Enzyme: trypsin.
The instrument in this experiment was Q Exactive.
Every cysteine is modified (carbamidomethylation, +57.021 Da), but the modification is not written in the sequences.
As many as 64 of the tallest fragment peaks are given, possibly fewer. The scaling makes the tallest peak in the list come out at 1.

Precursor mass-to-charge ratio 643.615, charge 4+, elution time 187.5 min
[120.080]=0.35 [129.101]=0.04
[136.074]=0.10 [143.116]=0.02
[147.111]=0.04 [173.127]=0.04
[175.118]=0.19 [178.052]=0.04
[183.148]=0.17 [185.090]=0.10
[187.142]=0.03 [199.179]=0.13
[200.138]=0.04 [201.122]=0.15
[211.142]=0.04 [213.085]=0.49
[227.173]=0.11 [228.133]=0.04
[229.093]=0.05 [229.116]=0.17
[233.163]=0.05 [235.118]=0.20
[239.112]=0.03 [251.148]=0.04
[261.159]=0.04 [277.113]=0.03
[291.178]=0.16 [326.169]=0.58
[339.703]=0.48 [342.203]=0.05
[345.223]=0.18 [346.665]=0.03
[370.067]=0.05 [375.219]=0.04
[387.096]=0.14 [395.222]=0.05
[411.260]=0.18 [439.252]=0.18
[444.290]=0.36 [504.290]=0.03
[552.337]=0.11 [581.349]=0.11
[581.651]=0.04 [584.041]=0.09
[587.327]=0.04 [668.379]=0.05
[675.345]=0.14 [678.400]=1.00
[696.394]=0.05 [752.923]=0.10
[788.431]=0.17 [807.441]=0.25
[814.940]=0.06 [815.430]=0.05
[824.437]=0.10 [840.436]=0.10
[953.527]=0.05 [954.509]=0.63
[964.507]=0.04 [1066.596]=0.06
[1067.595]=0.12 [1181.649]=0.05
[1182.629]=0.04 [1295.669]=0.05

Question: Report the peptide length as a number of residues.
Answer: It has 22 residues.

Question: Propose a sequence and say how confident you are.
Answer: LPDLIIFLHTLNNIFEPHVAVR
Probability: 0.99

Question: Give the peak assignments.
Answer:
- y(6), 678.400
- y(8), 954.509
- b(3), 326.169
- PD internal, 213.085
- y(6)++, 339.703
- y(4), 444.290
- imm(F), 120.080
- y(7), 807.441
- PH internal, 235.118
- y(1), 175.118
- a(4), 411.260
- y(3), 345.223
- b(4), 439.252
- a(2), 183.148
- DL internal, 229.116
- y(5)++, 291.178
- DL-CO internal, 201.122
- LI-CO internal, 199.179
- y(9), 1067.595
- b(5), 552.337
- y(5), 581.349
- LI internal, 227.173
- PD-CO internal, 185.090
- b(13)++, 752.923
- y(14)-H2O++, 814.940
- IF-CO internal, 233.163
- y(7)-H2O++, 395.222
- y(14)-NH3++, 815.430
- y(10), 1181.649
- y(11), 1295.669
- NN internal, 229.093
- IF internal, 261.159
- LN internal, 228.133
- LN-CO internal, 200.138
- y(15)+++, 587.327
- b(2), 211.142
- LH internal, 251.148
- PHVAV internal, 504.290
- HT internal, 239.112

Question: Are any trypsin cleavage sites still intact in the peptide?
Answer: None present.

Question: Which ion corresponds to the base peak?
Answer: The ion y(6) gives the peak at m/z 678.400; it corresponds to the last 6 residues (PHVAVR), charge 1+.

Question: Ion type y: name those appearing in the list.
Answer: y1, y3, y4, y5, y6, y7, y8, y9, y10, y11 and y15.